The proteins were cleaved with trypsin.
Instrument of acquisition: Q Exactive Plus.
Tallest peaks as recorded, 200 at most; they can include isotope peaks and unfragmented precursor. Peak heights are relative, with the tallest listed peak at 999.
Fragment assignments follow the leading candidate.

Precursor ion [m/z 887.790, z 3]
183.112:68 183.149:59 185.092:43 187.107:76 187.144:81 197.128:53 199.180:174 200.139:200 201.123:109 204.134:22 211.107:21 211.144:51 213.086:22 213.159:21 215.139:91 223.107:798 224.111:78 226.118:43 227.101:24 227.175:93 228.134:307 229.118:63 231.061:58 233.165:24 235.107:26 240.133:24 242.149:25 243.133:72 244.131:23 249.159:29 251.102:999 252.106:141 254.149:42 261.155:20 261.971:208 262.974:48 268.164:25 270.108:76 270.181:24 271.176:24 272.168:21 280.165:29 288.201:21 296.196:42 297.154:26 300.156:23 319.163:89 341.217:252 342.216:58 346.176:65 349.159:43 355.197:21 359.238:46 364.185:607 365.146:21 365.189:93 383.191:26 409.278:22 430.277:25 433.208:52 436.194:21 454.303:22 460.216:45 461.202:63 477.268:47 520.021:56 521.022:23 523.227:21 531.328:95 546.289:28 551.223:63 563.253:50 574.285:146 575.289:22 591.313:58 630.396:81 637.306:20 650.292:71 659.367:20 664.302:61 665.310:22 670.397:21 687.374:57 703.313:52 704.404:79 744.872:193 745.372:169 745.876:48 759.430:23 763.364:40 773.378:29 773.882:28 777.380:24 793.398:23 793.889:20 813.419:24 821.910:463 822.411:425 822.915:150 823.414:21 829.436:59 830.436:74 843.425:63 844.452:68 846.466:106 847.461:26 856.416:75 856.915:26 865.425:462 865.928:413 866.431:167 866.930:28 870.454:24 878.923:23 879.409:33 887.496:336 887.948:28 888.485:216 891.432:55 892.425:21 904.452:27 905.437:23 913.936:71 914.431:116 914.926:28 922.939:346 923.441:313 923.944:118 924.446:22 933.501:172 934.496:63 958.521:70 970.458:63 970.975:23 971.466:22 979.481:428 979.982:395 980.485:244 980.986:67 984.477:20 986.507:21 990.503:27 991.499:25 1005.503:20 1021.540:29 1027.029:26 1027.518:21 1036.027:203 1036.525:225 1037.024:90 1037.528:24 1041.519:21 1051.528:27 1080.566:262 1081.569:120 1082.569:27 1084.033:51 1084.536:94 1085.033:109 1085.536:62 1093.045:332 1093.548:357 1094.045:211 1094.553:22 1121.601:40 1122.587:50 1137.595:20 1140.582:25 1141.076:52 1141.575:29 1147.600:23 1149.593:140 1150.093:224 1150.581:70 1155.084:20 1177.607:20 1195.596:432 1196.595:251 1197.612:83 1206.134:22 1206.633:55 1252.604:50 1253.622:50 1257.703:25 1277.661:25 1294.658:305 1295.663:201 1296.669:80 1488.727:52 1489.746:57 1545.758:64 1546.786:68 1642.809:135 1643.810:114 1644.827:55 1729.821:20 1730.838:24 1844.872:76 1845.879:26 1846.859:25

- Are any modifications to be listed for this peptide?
  Yes, this peptide carries carbamidomethylation on H12.

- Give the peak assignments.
  288.201 (y2), 359.238 (y3), 430.277 (y4), 531.328 (y5), 630.396 (y6), 759.430 (y7), 846.466 (y8), 933.501 (y9), 1080.566 (y10), 1195.596 (y11), 1294.658 (y12), 1488.727 (y13), 744.872 (y13++), 1545.758 (y14), 773.378 (y14++), 1642.809 (y15), 821.910 (y15++), 865.425 (y16++), 1844.872 (y17), 922.939 (y17++), 979.481 (y18++), 1036.027 (y19++), 1093.045 (y20++), 1149.593 (y21++), 1206.134 (y22++), 251.102 (b2), 364.185 (b3), 477.268 (b4), 591.313 (b5), 704.404 (b6), 271.176 (y2-NH3), 342.216 (y3-NH3), 829.436 (y8-NH3), 913.936 (y17-H2O++), 914.431 (y17-NH3++), 970.975 (y18-NH3++), 1027.029 (y19-H2O++), 1084.033 (y20-H2O++), 1084.536 (y20-NH3++), 1140.582 (y21-H2O++), 1141.076 (y21-NH3++), 346.176 (b3-H2O), 574.285 (b5-NH3), 687.374 (b6-NH3), 856.416 (b15-NH3++), 223.107 (a2), 183.112 (internal VT-H2O), 185.092 (internal SP), 199.180 (internal LI-CO), 200.139 (internal IN-CO), 201.123 (internal VT), 227.175 (internal LI), 228.134 (internal IN), 229.118 (internal ID), 235.107 (internal FS), 341.217 (internal LIN), 349.159 (internal PGH[+57.0215]), 436.194 (internal SPGH[+57.0215]), 454.303 (internal LINL), 563.253 (internal PGH[+57.0215]VD), 224.111 (a2 isotope), 252.106 (b2 isotope), 365.189 (b3 isotope), 575.289 (b5-NH3 isotope), 745.372 (y13++ isotope), 745.876 (y13++ 2nd isotope), 773.882 (y14++ isotope), 822.411 (y15++ isotope), 822.915 (y15++ 2nd isotope), 823.414 (y15++ 3rd isotope), 856.915 (b15-NH3++ isotope), 865.928 (y16++ isotope), 866.431 (y16++ 2nd isotope), 866.930 (y16++ 3rd isotope), 914.926 (y17-NH3++ isotope), 923.441 (y17++ isotope), 923.944 (y17++ 2nd isotope), 924.446 (y17++ 3rd isotope), 934.496 (y9 isotope), 979.982 (y18++ isotope), 980.485 (y18++ 2nd isotope), 980.986 (y18++ 3rd isotope), 1036.525 (y19++ isotope), 1037.024 (y19++ 2nd isotope), 1037.528 (y19++ 3rd isotope), 1081.569 (y10 isotope), 1082.569 (y10 2nd isotope), 1085.033 (y20-NH3++ isotope), 1085.536 (y20-NH3++ 2nd isotope), 1093.548 (y20++ isotope), 1094.045 (y20++ 2nd isotope), 1094.553 (y20++ 3rd isotope), 1141.575 (y21-NH3++ isotope), 1150.093 (y21++ isotope), 1196.595 (y11 isotope), 1206.633 (y22++ isotope), 1295.663 (y12 isotope), 1296.669 (y12 2nd isotope), 1643.810 (y15 isotope), 1644.827 (y15 2nd isotope), 1845.879 (y17 isotope)

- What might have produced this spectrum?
  SYLINLIDSPGH[+57.0215]VDFSSEVTAALR
Certainty: fairly high, 90%
Alternative assignments: none in contention

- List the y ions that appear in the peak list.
  y2, y3, y4, y5, y6, y7, y8, y9, y10, y11, y12, y13, y14, y15, y16, y17, y18, y19, y20, y21 and y22.

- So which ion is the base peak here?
  The peak at m/z 251.102 comes from b2, that is, the first 2 residues (SY), charge 1+.

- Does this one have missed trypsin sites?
  Missed sites: 0.

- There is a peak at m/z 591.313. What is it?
  m/z 591.313 is due to b5, that is, the first 5 residues (SYLIN), charge 1+.